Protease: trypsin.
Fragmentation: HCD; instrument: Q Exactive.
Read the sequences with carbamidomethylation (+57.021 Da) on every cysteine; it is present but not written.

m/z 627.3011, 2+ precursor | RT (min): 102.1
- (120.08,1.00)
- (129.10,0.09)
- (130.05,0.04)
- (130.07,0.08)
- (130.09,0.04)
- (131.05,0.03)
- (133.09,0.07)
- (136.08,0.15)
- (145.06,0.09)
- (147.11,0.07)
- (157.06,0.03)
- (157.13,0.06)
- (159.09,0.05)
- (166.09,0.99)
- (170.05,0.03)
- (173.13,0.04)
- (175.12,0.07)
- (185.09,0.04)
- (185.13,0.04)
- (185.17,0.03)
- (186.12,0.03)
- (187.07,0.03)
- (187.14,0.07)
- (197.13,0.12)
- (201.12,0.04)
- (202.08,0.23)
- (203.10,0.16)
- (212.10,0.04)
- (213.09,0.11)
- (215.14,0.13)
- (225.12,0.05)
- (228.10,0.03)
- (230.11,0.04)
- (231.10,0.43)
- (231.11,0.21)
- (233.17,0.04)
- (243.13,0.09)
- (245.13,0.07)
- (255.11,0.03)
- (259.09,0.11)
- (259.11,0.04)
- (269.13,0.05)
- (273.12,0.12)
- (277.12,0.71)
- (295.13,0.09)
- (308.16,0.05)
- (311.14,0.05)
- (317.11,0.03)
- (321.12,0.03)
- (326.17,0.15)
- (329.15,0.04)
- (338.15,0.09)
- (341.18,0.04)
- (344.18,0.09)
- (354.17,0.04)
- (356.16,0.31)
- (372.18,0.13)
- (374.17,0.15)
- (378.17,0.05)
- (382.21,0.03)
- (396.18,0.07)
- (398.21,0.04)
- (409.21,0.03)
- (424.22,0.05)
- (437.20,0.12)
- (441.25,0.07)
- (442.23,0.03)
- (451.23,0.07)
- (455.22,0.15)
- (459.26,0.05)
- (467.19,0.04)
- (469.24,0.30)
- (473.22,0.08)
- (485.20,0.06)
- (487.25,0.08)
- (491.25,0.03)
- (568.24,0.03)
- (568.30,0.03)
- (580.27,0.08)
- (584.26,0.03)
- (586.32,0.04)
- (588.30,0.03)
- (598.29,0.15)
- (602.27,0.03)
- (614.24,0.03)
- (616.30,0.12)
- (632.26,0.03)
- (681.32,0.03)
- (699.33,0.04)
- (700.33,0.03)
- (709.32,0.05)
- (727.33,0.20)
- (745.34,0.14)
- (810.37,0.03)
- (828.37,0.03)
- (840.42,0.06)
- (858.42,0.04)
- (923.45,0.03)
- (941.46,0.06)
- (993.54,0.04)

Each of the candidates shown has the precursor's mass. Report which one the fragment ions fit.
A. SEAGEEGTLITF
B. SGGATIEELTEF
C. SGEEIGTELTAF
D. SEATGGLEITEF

B, SGGATIEELTEF. b and y ions matched: 1 for A, 11 for B, 2 for C and 6 for D.

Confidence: firm, 99%
Peak assignments: 120.08 immonium F; 145.06 b2; 166.09 y1; 187.14 int(TI-CO); 197.13 int(TI-H2O); 202.08 b3; 203.10 int(TE-CO); 212.10 int(GAT-H2O); 213.09 int(TE-H2O); 215.14 int(TI); 225.12 int(IE-H2O); 230.11 int(GAT); 231.10 int(TE); 243.13 int(IE); 245.13 a4; 255.11 b4-H2O; 259.09 int(EE); 273.12 b4; 277.12 y2-H2O; 295.13 y2; 326.17 int(TIE-H2O); 344.18 int(TIE); 354.17 int(IEE-H2O); 356.16 b5-H2O; 372.18 int(IEE); 374.17 b5; 378.17 y3-H2O; 396.18 y3; 459.26 a6; 469.24 b6-H2O; 473.22 int(TIEE); 487.25 b6; 491.25 y4-H2O; 588.30 a7; 598.29 b7-H2O; 616.30 b7; 727.33 b8-H2O; 745.34 b8; 840.42 b9-H2O; 858.42 b9; 941.46 b10-H2O